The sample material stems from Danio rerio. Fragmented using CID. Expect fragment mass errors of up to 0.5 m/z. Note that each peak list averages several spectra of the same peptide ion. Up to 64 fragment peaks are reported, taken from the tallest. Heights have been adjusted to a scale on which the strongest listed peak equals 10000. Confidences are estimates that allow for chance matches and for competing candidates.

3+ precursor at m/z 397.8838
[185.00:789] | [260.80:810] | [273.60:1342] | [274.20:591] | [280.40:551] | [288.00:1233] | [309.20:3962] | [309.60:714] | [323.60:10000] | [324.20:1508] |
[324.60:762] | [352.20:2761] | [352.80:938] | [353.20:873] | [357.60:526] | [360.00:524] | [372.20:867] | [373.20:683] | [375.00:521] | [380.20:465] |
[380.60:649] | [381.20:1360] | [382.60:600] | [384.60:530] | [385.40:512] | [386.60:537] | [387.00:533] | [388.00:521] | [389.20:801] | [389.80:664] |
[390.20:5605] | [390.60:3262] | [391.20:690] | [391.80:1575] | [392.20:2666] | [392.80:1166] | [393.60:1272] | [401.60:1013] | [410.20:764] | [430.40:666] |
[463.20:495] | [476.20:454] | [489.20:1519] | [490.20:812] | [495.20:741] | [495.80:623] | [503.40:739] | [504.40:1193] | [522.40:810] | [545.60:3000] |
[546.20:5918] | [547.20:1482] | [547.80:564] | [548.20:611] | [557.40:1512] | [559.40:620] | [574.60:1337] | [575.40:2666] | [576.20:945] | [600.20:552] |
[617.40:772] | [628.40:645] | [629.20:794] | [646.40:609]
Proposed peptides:
- LAAATFAGVENK, probability 99%
Mods: none
Calculated mass: 1190.6295 Da
Peak assignments:
[185.00:789] <b2> | [260.80:810] <?> | [273.60:1342] <y5²⁺> | [274.20:591] <?> | [280.40:551] <?> | [288.00:1233] <?> | [309.20:3962] <y6²⁺> | [309.60:714] <?> | [323.60:10000] <b7²⁺> | [324.20:1508] <?> |
[324.60:762] <?> | [352.20:2761] <b8²⁺> | [352.80:938] <?> | [353.20:873] <?> | [357.60:526] <?> | [360.00:524] <?> | [372.20:867] <y3-H2O> | [373.20:683] <?> | [375.00:521] <?> | [380.20:465] <?> |
[380.60:649] <?> | [381.20:1360] <?> | [382.60:600] <?> | [384.60:530] <?> | [385.40:512] <?> | [386.60:537] <?> | [387.00:533] <?> | [388.00:521] <?> | [389.20:801] <?> | [389.80:664] <?> |
[390.20:5605] <y3> | [390.60:3262] <?> | [391.20:690] <?> | [391.80:1575] <?> | [392.20:2666] <prec-H2O³⁺> | [392.80:1166] <?> | [393.60:1272] <?> | [401.60:1013] <b9²⁺> | [410.20:764] <?> | [430.40:666] <?> |
[463.20:495] <?> | [476.20:454] <?> | [489.20:1519] <y4> | [490.20:812] <?> | [495.20:741] <?> | [495.80:623] <?> | [503.40:739] <?> | [504.40:1193] <y10²⁺> | [522.40:810] <?> | [545.60:3000] <?> |
[546.20:5918] <y5> | [547.20:1482] <y5+i> | [547.80:564] <?> | [548.20:611] <?> | [557.40:1512] <?> | [559.40:620] <?> | [574.60:1337] <?> | [575.40:2666] <b6> | [576.20:945] <?> | [600.20:552] <?> |
[617.40:772] <y6> | [628.40:645] <?> | [629.20:794] <?> | [646.40:609] <b7>